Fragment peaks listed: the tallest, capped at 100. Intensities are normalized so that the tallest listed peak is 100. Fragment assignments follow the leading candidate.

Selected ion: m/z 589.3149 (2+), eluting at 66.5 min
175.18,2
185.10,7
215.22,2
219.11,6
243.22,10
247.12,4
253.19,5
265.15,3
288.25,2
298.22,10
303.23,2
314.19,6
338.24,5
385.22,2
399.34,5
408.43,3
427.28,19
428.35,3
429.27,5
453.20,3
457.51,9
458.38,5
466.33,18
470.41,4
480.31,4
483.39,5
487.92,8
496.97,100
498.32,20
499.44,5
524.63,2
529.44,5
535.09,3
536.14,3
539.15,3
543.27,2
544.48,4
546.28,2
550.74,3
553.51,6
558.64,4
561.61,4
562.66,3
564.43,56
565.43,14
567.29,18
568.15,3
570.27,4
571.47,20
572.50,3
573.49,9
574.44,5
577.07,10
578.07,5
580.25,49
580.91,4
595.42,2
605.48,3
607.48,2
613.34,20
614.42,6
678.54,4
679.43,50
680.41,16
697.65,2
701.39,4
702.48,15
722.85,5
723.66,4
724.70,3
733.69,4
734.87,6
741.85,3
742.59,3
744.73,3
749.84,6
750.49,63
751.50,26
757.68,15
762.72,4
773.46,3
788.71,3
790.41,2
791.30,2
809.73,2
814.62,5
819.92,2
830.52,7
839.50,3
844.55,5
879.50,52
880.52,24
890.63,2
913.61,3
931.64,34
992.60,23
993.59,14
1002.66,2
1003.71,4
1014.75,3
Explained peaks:
  175.18 y1 +R
  288.25 y2 +I
  573.49 y5 +DGL
  702.48 y6 +E
  830.52 y7 +Q
  931.64 y8 +T
  466.33 y8++
  247.12 b2 +FV
  605.48 b5 +TQE
  890.63 b8 +DGL
  1003.71 b9 +I
  913.61 y8-H2O
  457.51 y8-H2O++
  580.25 p-H2O++
  574.44 y5 iso1
Candidates, best first:
1) FVTQEDGLIR | 90%
Mods: none
Formula: C52H84N14O17
Calculated monoisotopic mass: 1176.6139 Da
Observed mass: 1176.615 Da
Order not shown by the fragments: F1-V2, D6-L8

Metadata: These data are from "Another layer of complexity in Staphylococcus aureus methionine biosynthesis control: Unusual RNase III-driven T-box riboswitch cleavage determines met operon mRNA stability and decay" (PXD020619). Sampled organism(s): Staphylococcus aureus subsp. aureus str. Newman. Proteins were digested with trypsin. Fragmentation method: CID. The fragment scans are low resolution (about ±0.5 m/z).